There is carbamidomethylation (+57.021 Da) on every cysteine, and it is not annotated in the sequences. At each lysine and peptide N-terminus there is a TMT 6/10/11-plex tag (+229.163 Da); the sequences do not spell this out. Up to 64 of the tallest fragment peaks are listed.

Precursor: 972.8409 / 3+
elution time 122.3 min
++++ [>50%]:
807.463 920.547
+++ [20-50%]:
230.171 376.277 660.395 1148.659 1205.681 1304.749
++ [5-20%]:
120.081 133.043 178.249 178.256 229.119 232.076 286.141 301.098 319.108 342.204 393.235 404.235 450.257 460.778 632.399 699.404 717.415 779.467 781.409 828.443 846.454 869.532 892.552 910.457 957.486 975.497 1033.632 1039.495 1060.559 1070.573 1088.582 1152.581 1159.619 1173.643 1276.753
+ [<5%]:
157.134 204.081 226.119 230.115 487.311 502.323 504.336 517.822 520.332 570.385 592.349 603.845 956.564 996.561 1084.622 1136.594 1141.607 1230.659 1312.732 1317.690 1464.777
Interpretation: YGPLFILDGVCASAAIEENM(+31.99)QK (0.90)
Modified residues: dioxidation on M20
Precursor mass error: +6.7 ppm
Share of listed intensity explained: 71%
Backbone bonds with an ion: 16 of 21
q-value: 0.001
Protein match: Alanine--glyoxylate transaminase (Dhaf_4850, B8G0A9)
Residues: 157-178
Taxon: Desulfitobacterium hafniense
Neutral mass: 2915.501 Da
Order not shown by the fragments: P3-L4, A12-A15, N19-M20
Marked peaks:
807.463 → b5
920.547 → b6
660.395 → b4
1205.681 → b9
230.171 → cleaved tag
1148.659 → b8
376.277 → y1
1304.749 → b10
301.098 → int CAS-H2O
1033.632 → b7
779.467 → a5
120.081 → imm. F
393.235 → b1
286.141 → int LDG
133.043 → imm. C(cam)
1039.495 → y6
632.399 → a4
229.119 → int LD
450.257 → b2
1276.753 → a10
232.076 → int CA
781.409 → y4
342.204 → int ILD
892.552 → a6
1152.581 → y7
910.457 → y5
319.108 → int CAS
504.336 → y2
487.311 → y2-NH3
1464.777 → b11
204.081 → int CA-CO
230.115 → int ASA

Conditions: In terms of species, the sample is from Desulfitobacterium hafniense DCB-2. Experimental condition: strain: DCB-2; material: cells; extract: OFF-Gel peptide fraction; fraction: 01. Proteins were subjected to digestion with trypsin. These are HCD spectra acquired on Orbitrap Fusion Lumos.